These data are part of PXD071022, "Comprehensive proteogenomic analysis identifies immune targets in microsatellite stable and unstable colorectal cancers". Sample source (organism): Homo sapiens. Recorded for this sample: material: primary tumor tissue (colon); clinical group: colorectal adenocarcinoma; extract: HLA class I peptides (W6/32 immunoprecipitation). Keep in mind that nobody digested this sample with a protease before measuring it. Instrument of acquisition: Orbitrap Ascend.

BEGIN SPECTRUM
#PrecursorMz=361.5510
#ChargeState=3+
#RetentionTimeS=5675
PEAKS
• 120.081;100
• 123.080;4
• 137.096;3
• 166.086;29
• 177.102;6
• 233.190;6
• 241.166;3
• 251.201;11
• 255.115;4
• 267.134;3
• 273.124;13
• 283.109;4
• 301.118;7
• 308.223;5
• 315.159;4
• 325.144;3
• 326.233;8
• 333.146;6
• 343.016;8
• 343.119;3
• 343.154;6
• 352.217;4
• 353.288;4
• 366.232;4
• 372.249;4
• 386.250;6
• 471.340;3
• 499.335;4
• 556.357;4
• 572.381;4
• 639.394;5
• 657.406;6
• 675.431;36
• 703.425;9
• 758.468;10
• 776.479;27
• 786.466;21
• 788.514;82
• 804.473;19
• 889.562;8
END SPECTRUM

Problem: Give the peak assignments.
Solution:
  166.086 y1
  267.134 y2
  386.250 b3
  499.335 b4
  556.357 b5
  703.425 b6
  352.217 b6 2+
  241.166 b4-H2O 2+
  471.340 a4
  675.431 a6
  120.081 imm. F

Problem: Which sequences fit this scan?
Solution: RTKIGFITF
Estimated probability: 0.99
Other contenders: nothing close

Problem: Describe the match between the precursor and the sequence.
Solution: The expected m/z is 361.5501, making the error +2.5 ppm.

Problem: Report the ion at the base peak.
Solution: What appears at m/z 120.081 is imm. F, namely the immonium ion of phenylalanine.